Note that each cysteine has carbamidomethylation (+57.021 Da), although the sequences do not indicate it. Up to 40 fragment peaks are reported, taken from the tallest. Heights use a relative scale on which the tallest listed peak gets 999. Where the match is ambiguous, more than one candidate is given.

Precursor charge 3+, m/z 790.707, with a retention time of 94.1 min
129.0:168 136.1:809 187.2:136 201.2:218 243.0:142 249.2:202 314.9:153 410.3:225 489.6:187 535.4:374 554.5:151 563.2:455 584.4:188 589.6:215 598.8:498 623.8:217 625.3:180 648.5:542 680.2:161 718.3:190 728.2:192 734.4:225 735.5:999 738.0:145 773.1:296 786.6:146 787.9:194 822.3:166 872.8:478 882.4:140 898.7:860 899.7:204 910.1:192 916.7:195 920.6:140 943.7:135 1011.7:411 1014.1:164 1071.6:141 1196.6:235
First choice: DIGRYEEDM[Oxidation]AYLYSLVNFR, probability 0.99
Calculated mass: 2369.0998 Da
Share of listed intensity explained: 59%
Labelled peaks: Y immonium (136.1), a2 (201.2), y4 (535.4), b9-18(2+) (554.5), b9(2+) (563.2), b10(2+) (598.8), y10(2+) (623.8), y5 (648.5), b11(2+) (680.2), b6 (734.4), y6 (735.5), y7 (898.7), y7 iso1 (899.7), y8 (1011.7), y17(2+) (1071.6), b10 (1196.6)

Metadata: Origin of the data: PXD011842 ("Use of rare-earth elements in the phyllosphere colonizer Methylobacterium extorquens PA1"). Source organism: Methylorubrum extorquens PA1. Experimental condition: strain: PA1; material: bacterial cells. Proteolytic enzyme: trypsin. For these measurements the instrument was Orbitrap Fusion and fragmentation was done by HCD. Fragment masses are of low resolution, good to about 0.5 m/z.